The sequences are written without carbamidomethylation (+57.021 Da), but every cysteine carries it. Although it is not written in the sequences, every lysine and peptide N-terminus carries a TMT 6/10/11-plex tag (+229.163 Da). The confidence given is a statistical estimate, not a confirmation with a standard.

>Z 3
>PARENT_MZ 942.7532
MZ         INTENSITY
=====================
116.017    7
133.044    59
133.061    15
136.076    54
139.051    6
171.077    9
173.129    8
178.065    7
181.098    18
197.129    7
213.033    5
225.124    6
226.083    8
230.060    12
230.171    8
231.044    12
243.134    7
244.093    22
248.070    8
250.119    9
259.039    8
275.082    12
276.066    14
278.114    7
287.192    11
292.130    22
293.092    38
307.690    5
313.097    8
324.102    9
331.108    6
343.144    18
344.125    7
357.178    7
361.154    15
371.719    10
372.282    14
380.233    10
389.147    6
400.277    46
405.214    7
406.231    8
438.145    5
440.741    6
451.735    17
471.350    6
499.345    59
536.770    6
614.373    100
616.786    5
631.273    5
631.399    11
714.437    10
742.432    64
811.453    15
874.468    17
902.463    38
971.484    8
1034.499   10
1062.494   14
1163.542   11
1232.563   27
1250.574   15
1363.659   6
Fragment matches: 133.061 y1 +N, 293.092 y2 +C, 287.192 b1 +G, 400.277 b2 +I, 499.345 b3 +V, 614.373 b4 +D, 742.432 b5 +Q, 902.463 b6 +C, 1062.494 b7 +C, 1163.542 b8 +T, 1250.574 b9 +S, 1363.659 b10 +I, 275.082 y2-H2O, 276.066 y2-NH3, 438.145 y3-H2O, 1232.563 b9-H2O, 372.282 a2, 471.350 a3, 714.437 a5, 874.468 a6, 1034.499 a7, 225.124 int(LE-H2O), 230.060 int(CS-H2O), 243.134 int(LE), 244.093 int(DQ), 248.070 int(CS), 250.119 int(NY-CO), 278.114 int(NY), 292.130 int(YQ), 324.102 int(YC), 343.144 int(SIC-H2O), 357.178 int(LEN), 361.154 int(SIC), 405.214 int(LYQ), 133.044 imm C(cam), 136.076 imm Y, 230.171 intact tag
Candidates, best first:
1) GIVDQCCTSICSLYQLENYCN	0.99
Chemical formula: C114[13C]4H185N30[15N]O41S4 | Theoretical neutral mass: 2825.2332 Da | Neutral mass: 2825.238 Da

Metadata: This one is from Mus musculus.